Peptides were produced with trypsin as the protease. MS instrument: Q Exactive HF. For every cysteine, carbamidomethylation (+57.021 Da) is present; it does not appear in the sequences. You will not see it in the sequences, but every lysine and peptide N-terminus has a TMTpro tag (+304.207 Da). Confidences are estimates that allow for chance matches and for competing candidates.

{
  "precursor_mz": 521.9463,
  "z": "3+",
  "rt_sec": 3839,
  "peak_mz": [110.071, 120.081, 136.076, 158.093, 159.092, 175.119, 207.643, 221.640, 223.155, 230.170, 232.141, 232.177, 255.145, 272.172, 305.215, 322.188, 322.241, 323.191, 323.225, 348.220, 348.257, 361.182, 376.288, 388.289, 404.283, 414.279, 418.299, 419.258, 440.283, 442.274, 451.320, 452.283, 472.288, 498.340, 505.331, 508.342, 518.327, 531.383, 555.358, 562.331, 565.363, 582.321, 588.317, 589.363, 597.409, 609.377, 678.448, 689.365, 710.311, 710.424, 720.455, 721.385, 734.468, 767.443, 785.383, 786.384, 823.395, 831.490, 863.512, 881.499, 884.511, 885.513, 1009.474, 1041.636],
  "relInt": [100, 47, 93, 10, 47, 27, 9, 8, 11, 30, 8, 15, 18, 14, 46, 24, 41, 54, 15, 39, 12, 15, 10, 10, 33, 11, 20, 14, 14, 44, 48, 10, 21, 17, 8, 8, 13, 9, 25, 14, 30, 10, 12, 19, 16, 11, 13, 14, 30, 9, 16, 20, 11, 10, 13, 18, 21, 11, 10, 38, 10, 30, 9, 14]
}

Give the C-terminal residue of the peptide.
The residue is arginine (R).

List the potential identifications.
HLWLSFDEGR
Probability correct: 0.99
Other candidates: none

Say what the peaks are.
110.071 is immonium H | 120.081 is immonium F | 158.093 is y1-NH3 | 159.092 is immonium W | 175.119 is y1 | 221.640 is b1++ | 232.141 is y2 | 305.215 is cleaved tag | 361.182 is y3 | 414.279 is a1 | 442.274 is b1 | 555.358 is b2 | 710.311 is y6 | 823.395 is y7 | 1009.474 is y8

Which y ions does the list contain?
y1, y2, y3, y6, y7 and y8.